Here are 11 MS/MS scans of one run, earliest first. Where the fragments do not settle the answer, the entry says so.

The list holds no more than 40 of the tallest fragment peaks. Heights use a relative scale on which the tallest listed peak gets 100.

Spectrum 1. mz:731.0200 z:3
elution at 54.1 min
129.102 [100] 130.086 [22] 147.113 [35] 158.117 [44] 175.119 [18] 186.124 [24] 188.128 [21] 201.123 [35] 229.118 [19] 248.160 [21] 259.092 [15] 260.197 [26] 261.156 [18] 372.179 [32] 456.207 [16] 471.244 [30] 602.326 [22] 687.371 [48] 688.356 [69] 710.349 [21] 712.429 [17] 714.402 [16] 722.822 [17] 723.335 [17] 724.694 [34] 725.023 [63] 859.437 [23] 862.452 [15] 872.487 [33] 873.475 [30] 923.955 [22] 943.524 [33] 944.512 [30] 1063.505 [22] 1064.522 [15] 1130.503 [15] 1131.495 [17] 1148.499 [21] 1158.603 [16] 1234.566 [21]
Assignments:
| m/z | ion |
|---|---|
| 129.102 | y1-H2O+ |
| 688.356 | y6+ |
| 725.023 | precursor-H2O+++ |
| 147.113 | y1+ |
| 873.475 | y8+ |
| 944.512 | y9+ |
| 859.437 | y16++ |
| 130.086 | y1-NH3+ |
| 923.955 | y17++ |
| 248.160 | y2+ |
| 1148.499 | b10+ |
| 1131.495 | b10-NH3+ |
| 456.207 | b4-H2O+ |
| 1158.603 | y11+ |
| 1130.503 | b10-H2O+ |
Leading candidate: ESKEEETSIDVAGKPN(+0.98)EVTK
Confidence: 90%
Intensity explained: 45%
Backbone bonds with an ion: 9 of 19
Stretches of unproven order: E1-K3, E5-I9, G13-K14, P15-V18

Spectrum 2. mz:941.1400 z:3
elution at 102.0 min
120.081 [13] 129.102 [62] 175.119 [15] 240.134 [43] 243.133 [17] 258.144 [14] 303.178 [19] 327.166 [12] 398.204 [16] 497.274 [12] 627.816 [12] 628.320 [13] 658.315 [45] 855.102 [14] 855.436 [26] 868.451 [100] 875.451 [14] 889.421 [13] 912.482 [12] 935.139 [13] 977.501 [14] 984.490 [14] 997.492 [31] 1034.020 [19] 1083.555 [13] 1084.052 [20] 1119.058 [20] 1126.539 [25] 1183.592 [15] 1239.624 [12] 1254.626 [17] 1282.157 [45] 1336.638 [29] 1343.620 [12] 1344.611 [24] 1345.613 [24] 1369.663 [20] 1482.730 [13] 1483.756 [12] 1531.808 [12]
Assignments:
| m/z | ion |
|---|---|
| 868.451 | y7+ |
| 658.315 | y5+ |
| 1282.157 | y22++ |
| 240.134 | b2-H2O+ |
| 997.492 | y8+ |
| 855.436 | y14++ |
| 1126.539 | y9+ |
| 1084.052 | y18++ isotope |
| 1369.663 | y11+ |
| 1119.058 | y19++ |
| 1034.020 | y17++ |
| 303.178 | y2+ |
| 1254.626 | y10+ |
| 398.204 | int. PTQA |
| 175.119 | y1+ |
| 855.102 | y22+++ |
| 258.144 | b2+ |
| 984.490 | y16++ |
| 1083.555 | y18++ |
| 628.320 | y10++ isotope |
| 935.139 | precursor-NH3+++ |
| 1482.730 | y12+ |
| 497.274 | int. PTQAV |
| 1239.624 | b11+ |
| 627.816 | y10++ |
| 327.166 | int. PTQ |
| 912.482 | b16++ |
Leading candidate: KEPTQAVVEEQVLDKEEPLPEEQR selected as M+1
Confidence: 90%
Intensity explained: 70%
Backbone bonds with an ion: 16 of 23
Stretches of unproven order: K1-E2, P3-Q5, P18-L19, P20-E22

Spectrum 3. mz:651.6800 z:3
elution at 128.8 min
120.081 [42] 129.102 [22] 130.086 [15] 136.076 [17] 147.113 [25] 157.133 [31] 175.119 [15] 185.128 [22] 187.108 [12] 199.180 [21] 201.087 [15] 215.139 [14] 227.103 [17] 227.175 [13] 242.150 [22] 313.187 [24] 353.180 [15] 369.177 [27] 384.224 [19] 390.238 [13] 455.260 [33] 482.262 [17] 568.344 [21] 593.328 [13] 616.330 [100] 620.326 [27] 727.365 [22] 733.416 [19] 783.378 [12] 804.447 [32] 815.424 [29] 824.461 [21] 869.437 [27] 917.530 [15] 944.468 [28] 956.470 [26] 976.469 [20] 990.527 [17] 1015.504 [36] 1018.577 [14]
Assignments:
| m/z | ion |
|---|---|
| 616.330 | y6+ |
| 1015.504 | y10+ |
| 455.260 | b5+ |
| 157.133 | a2+ |
| 815.424 | y8+ |
| 944.468 | y9+ |
| 147.113 | y1+ |
| 313.187 | b3+ |
| 242.150 | int. LQ |
| 129.102 | y1-H2O+ |
| 727.365 | y7-NH3+ |
| 185.128 | b2+ |
| 824.461 | b8+ |
| 568.344 | b6+ |
| 384.224 | b4+ |
| 227.103 | int. PE |
| 201.087 | int. AE |
| 130.086 | y1-NH3+ |
| 390.238 | y4+ |
| 187.108 | y4-NH3++ |
Leading candidate: ALQAAIQQLAEAQPEATAK selected as M+1
Confidence: 65%
Runners-up: ALQAAIQ(+0.98)QLAEAQPEATAK (10%); ALQAAIQQ(+0.98)LAEAQPEATAK (10%)

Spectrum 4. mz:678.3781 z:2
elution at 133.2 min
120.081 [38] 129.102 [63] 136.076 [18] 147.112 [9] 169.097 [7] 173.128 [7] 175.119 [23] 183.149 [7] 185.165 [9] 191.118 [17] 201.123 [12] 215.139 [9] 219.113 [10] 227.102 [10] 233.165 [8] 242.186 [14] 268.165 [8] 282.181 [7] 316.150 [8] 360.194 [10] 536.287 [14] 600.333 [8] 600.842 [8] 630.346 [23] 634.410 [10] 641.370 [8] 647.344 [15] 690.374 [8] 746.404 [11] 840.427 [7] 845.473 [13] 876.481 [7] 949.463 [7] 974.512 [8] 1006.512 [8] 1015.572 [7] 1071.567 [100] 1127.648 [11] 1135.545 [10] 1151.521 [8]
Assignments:
| m/z | ion |
|---|---|
| 1071.567 | y9+ |
| 129.102 | a1+ |
| 175.119 | y1+ |
| 536.287 | y9++ |
| 845.473 | y7+ |
| 746.404 | y6+ |
| 227.102 | int. PE |
| 215.139 | int. LT |
| 600.333 | y10++ |
| 268.165 | b2-NH3+ |
| 974.512 | y8+ |
Leading candidate: (+43.01)-LKPEVVEELTR
Confidence: 99%
Intensity explained: 46%
Backbone bonds with an ion: 6 of 10
Stretches of unproven order: V6-T10

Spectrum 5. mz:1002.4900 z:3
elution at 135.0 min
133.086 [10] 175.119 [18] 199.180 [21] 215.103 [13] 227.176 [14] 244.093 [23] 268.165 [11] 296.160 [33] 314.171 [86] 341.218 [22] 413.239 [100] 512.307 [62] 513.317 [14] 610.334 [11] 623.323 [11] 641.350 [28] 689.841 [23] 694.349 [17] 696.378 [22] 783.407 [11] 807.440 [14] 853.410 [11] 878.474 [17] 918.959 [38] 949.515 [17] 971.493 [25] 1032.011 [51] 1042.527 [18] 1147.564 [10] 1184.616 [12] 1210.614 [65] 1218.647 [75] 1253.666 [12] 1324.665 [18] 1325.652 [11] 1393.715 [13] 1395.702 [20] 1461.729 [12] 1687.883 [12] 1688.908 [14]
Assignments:
| m/z | ion |
|---|---|
| 1210.614 | y12+ |
| 1032.011 | y21++ |
| 918.959 | y19++ |
| 971.493 | y9+ |
| 689.841 | y14-NH3++ |
| 696.378 | y6+ |
| 1395.702 | y14+ |
| 1042.527 | y10+ |
| 175.119 | y1+ |
| 1324.665 | y13+ |
| 783.407 | y7+ |
Leading candidate: (+43.01)-ATVVVEATEPEPSGSIANPAASTSPSLSHR
Confidence: 90%
Intensity explained: 30%
Backbone bonds with an ion: 10 of 29
Stretches of unproven order: A1-E9, P10-E11, P12-I16, P19-A20, S22-T23, P25-H29

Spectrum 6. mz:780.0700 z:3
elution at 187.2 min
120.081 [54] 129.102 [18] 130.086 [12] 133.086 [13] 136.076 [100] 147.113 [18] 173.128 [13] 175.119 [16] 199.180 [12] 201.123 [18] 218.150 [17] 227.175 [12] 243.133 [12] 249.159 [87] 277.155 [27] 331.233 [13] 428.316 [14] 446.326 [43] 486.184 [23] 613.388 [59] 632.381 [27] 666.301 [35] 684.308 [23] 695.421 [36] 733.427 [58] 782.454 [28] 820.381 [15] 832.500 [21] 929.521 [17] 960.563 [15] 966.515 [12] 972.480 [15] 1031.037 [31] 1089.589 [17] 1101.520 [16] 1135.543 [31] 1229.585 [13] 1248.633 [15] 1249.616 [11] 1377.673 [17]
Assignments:
| m/z | ion |
|---|---|
| 136.076 | Y immonium |
| 249.159 | a2+ |
| 733.427 | y7+ |
| 120.081 | F immonium |
| 1031.037 | y18++ |
| 1135.543 | b9+ |
| 277.155 | b2+ |
| 632.381 | y6+ |
| 832.500 | y8+ |
| 147.113 | y1+ |
| 129.102 | y1-H2O+ |
| 201.123 | y2-NH3+ |
| 1377.673 | b11+ |
| 218.150 | y2+ |
| 1089.589 | y10+ |
| 960.563 | y9+ |
| 1248.633 | b10+ |
| 820.381 | b6+ |
| 331.233 | y3+ |
| 227.175 | int. LL |
| 243.133 | int. LE |
| 199.180 | int. LL-CO |
| 130.086 | y1-NH3+ |
| 966.515 | y17++ |
Leading candidate: YLEEERPFAIEQVTGMLLAK selected as M+1
Confidence: 90%
Intensity explained: 64%
Backbone bonds with an ion: 12 of 19
Stretches of unproven order: Y1-L2, E4-R6, P7-A9, G15-L17

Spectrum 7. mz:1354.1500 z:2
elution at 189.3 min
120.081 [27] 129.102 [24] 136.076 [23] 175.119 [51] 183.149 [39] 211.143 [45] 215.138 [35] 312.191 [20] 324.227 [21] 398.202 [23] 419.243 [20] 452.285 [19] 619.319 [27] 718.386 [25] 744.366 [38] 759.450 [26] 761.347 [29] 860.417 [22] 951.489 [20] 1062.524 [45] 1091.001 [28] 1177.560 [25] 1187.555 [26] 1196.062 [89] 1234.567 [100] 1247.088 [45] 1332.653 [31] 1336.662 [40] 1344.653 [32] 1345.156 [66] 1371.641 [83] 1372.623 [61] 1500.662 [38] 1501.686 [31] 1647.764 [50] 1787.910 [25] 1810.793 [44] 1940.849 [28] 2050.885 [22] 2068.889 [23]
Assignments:
| m/z | ion |
|---|---|
| 1234.567 | y11+ |
| 1196.062 | y20++ |
| 1371.641 | y12+ |
| 1345.156 | precursor-NH3++ |
| 175.119 | y1+ |
| 1647.764 | y14+ |
| 1062.524 | y9+ |
| 211.143 | int. PI |
| 1810.793 | y15+ |
| 183.149 | int. PI-CO |
| 1500.662 | y13+ |
| 215.138 | b2+ |
| 1344.653 | precursor-H2O++ |
| 1091.001 | y18++ |
| 619.319 | y5+ |
| 120.081 | F immonium |
| 1187.555 | y20-NH3++ |
| 718.386 | y6+ |
| 1177.560 | y10+ |
| 136.076 | Y immonium |
| 2050.885 | y17-NH3+ |
| 324.227 | int. PII |
| 419.243 | y3+ |
| 312.191 | int. LTP |
| 452.285 | int. PIIQ |
Leading candidate: TLTPIIQEYFEHGDTNEVAEMLR selected as M+1
Confidence: 80%
Runners-up: TLTPIIQ(+0.98)EYFEHGDTNEVAEMLR (10%)

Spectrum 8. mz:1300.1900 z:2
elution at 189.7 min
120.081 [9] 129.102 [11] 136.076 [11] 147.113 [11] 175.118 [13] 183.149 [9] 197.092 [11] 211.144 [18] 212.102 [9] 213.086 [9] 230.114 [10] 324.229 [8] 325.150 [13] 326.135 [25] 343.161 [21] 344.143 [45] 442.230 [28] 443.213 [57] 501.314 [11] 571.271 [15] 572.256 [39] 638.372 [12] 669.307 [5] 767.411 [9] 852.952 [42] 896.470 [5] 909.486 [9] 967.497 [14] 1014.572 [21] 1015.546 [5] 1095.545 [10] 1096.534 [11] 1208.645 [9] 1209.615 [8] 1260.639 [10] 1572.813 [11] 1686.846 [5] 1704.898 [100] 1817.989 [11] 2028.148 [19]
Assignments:
| m/z | ion |
|---|---|
| 1704.898 | y17+ |
| 852.952 | y17++ |
| 572.256 | b5+ |
| 442.230 | int. LQAE |
| 1014.572 | y20++ |
| 2028.148 | y20+ |
| 211.144 | int. PL |
| 967.497 | y9+ |
| 175.118 | y1+ |
| 638.372 | y6+ |
| 501.314 | y5+ |
| 1817.989 | y18+ |
| 1260.639 | b13-H2O+ |
| 1095.545 | y10+ |
| 230.114 | int. TQ |
| 183.149 | int. PL-CO |
| 1208.645 | y11+ |
| 909.486 | y18++ |
| 767.411 | y7+ |
| 212.102 | int. PGG |
| 324.229 | int. PLL |
| 896.470 | y8+ |
Leading candidate: (+43.01)-ATQVEPLLPGGATLLQAEEHGGLVR
Confidence: 90%
Intensity explained: 60%
Backbone bonds with an ion: 11 of 24
Stretches of unproven order: A1-E5, P6-L7, P9-L14, G21-V24

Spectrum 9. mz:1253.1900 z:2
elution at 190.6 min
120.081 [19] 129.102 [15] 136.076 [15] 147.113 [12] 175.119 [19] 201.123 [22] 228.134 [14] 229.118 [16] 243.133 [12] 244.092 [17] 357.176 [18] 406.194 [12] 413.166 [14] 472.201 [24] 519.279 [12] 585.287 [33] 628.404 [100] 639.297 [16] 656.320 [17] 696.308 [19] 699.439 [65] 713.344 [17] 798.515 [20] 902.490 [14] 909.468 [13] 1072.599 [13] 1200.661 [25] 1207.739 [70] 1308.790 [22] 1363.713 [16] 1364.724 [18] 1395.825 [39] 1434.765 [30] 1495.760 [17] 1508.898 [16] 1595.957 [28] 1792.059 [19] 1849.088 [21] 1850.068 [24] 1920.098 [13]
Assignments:
| m/z | ion |
|---|---|
| 628.404 | y6+ |
| 1207.739 | y12+ |
| 699.439 | y7+ |
| 1395.825 | y14+ |
| 585.287 | b5+ |
| 1595.957 | y16+ |
| 472.201 | b4+ |
| 1308.790 | y13+ |
| 201.123 | a2+ |
| 1849.088 | y19+ |
| 798.515 | y8+ |
| 1792.059 | y18+ |
| 696.308 | b7-NH3+ |
| 357.176 | int. LEN |
| 656.320 | b6+ |
| 244.092 | int. EN |
| 713.344 | b7+ |
| 1508.898 | y15+ |
| 229.118 | b2+ |
| 639.297 | b6-NH3+ |
| 129.102 | y1-H2O+ |
| 228.134 | int. NL |
| 909.468 | b9+ |
| 1920.098 | y20+ |
| 147.113 | y1+ |
| 243.133 | int. LE |
Leading candidate: DLENLAGPVSLSTPAQLVAPSVVVK selected as M+1
Confidence: 90%
Intensity explained: 73%
Backbone bonds with an ion: 14 of 24
Stretches of unproven order: D1-L2, E3-N4, P8-V9, P14-L17, P20-V24

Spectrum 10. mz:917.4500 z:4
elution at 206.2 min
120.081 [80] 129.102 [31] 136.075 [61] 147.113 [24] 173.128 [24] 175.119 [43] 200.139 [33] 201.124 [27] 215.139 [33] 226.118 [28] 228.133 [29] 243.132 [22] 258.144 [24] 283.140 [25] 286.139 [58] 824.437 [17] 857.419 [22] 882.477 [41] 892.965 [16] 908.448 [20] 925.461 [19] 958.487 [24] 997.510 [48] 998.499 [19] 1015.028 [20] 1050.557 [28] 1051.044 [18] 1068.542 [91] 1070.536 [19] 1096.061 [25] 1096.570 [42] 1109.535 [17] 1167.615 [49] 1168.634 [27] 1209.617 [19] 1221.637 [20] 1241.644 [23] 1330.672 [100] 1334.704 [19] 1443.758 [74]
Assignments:
| m/z | ion |
|---|---|
| 1330.672 | y11+ |
| 1068.542 | y9+ |
| 120.081 | F immonium |
| 1443.758 | y12+ |
| 136.075 | Y immonium |
| 286.139 | b3+ |
| 1167.615 | y10+ |
| 997.510 | y8+ |
| 175.119 | y1+ |
| 882.477 | y7+ |
| 200.139 | int. NI-CO |
| 228.133 | int. NI |
| 1050.557 | y18++ |
| 226.118 | int. PQ |
| 283.140 | int. PQG |
| 958.487 | y16++ |
| 258.144 | a3+ |
| 1015.028 | y17++ |
| 892.965 | y15++ |
Leading candidate: DGIFSESTFNSPQGVAIMNNIIYVADTENHLIR selected as M+1
Confidence: 80%
Runners-up: DGIFSESTFNSPQ(+0.98)GVAIMNNIIYVADTENHLIR (10%)

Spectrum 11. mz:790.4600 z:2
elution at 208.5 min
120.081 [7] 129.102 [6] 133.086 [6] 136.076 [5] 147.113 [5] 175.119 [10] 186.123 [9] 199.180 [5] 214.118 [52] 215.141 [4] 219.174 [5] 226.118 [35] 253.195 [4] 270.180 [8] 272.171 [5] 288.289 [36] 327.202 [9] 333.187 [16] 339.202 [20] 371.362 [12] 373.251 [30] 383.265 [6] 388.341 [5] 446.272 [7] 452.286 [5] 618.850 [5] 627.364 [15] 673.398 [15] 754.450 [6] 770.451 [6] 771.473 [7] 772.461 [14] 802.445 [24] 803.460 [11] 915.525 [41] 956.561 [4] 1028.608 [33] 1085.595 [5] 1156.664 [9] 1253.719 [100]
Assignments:
| m/z | ion |
|---|---|
| 1253.719 | y11+ |
| 214.118 | b2+ |
| 915.525 | y8+ |
| 226.118 | int. PQ |
| 1028.608 | y9+ |
| 802.445 | y7+ |
| 339.202 | int. LPQ |
| 333.187 | y3+ |
| 627.364 | y11++ |
| 673.398 | y6+ |
| 175.119 | y1+ |
| 1156.664 | y10+ |
| 186.123 | a2+ |
| 327.202 | b3+ |
| 446.272 | y4+ |
| 452.286 | int. LLPQ |
| 618.850 | y11-NH3++ |
Leading candidate: (+43.01)-GLLPQILENLLSAR
Confidence: 99%
Intensity explained: 67%
Backbone bonds with an ion: 10 of 13
Stretches of unproven order: G1-L2, N9-L10, S12-A13

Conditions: The sample originates from Homo sapiens. The sample: run type: fraction series; strain: HEK293; material: cells; dose: 250 µg peptide; fraction: 02. Digestion protease: trypsin. Ions fragmented via HCD.